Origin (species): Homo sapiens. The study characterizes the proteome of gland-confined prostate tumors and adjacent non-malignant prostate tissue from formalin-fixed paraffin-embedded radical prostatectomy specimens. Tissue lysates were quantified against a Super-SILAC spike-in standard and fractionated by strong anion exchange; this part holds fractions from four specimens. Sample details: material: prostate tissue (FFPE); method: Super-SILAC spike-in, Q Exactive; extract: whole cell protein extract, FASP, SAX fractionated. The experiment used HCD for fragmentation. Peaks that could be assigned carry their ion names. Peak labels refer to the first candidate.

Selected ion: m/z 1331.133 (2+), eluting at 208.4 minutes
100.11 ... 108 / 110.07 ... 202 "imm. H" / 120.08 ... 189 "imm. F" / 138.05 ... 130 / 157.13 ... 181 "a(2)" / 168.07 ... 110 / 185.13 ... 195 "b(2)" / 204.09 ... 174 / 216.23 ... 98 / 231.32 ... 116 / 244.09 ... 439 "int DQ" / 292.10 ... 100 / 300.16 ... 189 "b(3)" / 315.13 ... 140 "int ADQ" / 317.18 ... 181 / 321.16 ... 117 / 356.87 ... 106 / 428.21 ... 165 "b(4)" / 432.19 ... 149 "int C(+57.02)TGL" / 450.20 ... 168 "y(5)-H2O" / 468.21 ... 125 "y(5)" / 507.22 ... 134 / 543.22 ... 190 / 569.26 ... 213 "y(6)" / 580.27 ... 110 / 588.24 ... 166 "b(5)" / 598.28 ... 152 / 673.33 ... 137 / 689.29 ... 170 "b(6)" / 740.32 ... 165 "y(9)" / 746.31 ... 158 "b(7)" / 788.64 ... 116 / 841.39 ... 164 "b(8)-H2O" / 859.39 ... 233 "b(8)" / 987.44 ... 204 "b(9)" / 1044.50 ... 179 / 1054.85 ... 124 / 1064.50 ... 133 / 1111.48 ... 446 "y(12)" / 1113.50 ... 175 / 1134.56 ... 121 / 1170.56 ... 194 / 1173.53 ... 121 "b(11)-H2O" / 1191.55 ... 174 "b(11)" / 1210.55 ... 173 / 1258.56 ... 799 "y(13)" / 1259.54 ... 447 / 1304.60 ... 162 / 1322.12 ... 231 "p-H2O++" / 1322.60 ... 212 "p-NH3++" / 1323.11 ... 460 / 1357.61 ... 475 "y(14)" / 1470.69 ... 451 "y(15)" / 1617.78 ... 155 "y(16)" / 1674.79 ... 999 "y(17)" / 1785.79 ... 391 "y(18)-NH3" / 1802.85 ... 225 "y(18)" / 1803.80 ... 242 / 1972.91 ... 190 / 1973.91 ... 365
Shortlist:
1) LADQC(+57.02)TGLQGFLVFHSFGGGTGSGFT: confident, 99%
PTMs: carbamidomethylation on C5; Elemental formula: C119H173N31O37S; Explained intensity: 62%; Neutral mass: 2660.251 Da